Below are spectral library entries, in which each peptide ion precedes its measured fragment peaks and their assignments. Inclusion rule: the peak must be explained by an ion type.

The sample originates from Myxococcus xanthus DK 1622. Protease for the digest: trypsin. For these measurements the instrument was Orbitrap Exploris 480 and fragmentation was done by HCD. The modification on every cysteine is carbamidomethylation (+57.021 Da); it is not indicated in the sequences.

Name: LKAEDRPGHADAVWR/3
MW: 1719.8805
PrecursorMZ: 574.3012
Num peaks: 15
531.295 8 y4
536.606 24 y14+++
539.273 3 b5-H2O
557.300 4 b5
568.630 6 prec-NH3+++
582.805 6 y10++
640.315 9 y11++
646.336 3 y5
704.841 13 y12++
717.369 4 y6
731.844 4 y13-NH3++
740.359 100 y13++
765.374 20 b14-NH3++
804.406 9 y14++
1008.508 3 y9
How sure: 99%